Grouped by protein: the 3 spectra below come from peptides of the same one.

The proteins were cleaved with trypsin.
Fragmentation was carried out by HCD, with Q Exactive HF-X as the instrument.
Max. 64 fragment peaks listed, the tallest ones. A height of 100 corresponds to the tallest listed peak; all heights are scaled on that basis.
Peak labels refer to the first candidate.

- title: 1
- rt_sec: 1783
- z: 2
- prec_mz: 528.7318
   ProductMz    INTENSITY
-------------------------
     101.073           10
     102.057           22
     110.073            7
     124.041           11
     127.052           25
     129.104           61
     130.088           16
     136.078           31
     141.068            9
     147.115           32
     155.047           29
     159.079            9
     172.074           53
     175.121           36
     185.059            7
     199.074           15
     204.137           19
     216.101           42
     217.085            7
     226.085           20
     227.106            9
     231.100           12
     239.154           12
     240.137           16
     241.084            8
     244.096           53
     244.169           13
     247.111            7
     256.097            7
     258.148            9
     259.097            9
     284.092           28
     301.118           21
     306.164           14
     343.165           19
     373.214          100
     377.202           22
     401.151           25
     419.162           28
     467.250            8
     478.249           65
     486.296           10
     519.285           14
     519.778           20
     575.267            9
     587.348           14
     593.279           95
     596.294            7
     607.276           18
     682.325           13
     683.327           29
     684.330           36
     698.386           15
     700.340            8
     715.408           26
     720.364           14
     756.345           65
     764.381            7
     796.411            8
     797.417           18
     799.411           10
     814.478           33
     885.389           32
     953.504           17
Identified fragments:
y1+ 175.121
y2+ 306.164
y3+ 377.202
y4+ 478.249
y5+ 593.279
y6+ 756.345
y7+ 885.389
b2+ 172.074
b3+ 301.118
y5-H2O+ 575.267
b2-NH3+ 155.047
b3-NH3+ 284.092
imm E 102.057
imm Y 136.078
Candidates, best first:
- GNEYDTAMR	confident, 99%

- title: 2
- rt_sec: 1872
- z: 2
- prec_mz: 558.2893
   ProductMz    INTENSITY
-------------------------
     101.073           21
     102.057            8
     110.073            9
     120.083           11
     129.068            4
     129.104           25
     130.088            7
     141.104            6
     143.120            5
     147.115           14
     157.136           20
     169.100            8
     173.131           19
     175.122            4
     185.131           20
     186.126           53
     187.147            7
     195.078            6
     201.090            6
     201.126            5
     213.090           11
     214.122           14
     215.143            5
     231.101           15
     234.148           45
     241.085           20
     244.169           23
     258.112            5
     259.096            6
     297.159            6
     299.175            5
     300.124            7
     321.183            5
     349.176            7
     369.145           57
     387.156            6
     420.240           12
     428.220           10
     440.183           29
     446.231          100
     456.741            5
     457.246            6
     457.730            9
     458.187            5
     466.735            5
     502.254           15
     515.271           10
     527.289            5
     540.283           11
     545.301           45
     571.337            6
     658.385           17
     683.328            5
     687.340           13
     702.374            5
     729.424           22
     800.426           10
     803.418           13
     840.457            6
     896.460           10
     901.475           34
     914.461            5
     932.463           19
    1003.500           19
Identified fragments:
y1+ 147.115
y2+ 234.148
y3+ 349.176
y4+ 446.231
y5+ 545.301
y6+ 658.385
y7+ 729.424
b2+ 259.096
b3+ 387.156
y1-H2O+ 129.104
y1-NH3+ 130.088
y4-H2O+ 428.220
y5-H2O+ 527.289
y6-NH3++ 321.183
y8-NH3+ 840.457
y8-H2O++ 420.240
b2-H2O+ 241.085
b3-H2O+ 369.145
b4-H2O+ 440.183
a1+ 102.057
a2+ 231.101
internal AI-CO 157.136
internal AI 185.131
internal PD 213.090
internal EQ 258.112
internal PDS 300.124
imm Q 101.073
Candidates, best first:
- EEQAIVPDSK	confident, 99%

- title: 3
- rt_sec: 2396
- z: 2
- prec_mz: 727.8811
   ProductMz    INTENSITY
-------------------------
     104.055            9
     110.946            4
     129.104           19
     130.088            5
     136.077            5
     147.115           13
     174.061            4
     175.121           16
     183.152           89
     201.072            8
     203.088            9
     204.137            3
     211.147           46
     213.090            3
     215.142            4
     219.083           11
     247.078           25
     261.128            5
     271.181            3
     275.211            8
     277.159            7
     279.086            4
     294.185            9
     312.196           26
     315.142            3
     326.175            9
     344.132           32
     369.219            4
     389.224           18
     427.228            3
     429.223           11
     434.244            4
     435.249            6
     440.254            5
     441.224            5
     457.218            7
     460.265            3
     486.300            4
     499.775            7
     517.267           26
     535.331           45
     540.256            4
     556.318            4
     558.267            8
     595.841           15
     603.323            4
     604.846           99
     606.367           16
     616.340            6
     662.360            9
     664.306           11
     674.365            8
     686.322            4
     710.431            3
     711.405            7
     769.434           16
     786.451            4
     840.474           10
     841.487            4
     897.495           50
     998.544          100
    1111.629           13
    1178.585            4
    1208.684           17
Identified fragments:
y1+ 147.115
y2+ 275.211
y4+ 535.331
y5+ 606.367
y6+ 769.434
y7+ 840.474
y8+ 897.495
y9+ 998.544
y9++ 499.775
y10+ 1111.629
y10++ 556.318
y11+ 1208.684
y11++ 604.846
y12++ 662.360
b2+ 247.078
b3+ 344.132
b4+ 457.218
b5+ 558.267
b7+ 686.322
y1-H2O+ 129.104
y1-NH3+ 130.088
y11-H2O++ 595.841
b5-H2O+ 540.256
a2+ 219.083
a4+ 429.223
internal PI-CO 183.152
internal PI 211.147
internal DP 213.090
internal IT 215.142
internal PY 261.128
internal PIT-H2O 294.185
internal PIT 312.196
internal DPI 326.175
internal PITG 369.219
internal PYK 389.224
internal DPIT 427.228
internal PITGA 440.254
internal APYK 460.265
internal PITGAY 603.323
imm M 104.055
imm Y 136.077
Candidates, best first:
- MDPITGAYAPYKK	confident, 99%
Further peaks fit a co-eluting peptide: M[Oxidation]MGDGYAVVPTDGK/2 at m/z 728.84, with y2+ 204.137, b2+ 279.086, y5+ 517.267, y6+ 616.340, y8+ 786.451, y12+ 1178.585

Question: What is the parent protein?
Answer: Lipoprotein (RAK27_10515, A0AAW9K2Y8, Carnobacterium maltaromaticum).

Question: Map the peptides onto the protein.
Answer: GNEYDTAMR (36-44), EEQAIVPDSK (198-207), MDPITGAYAPYKK (343-355).

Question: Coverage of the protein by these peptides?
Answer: 32 of 355 amino acid residues (9%).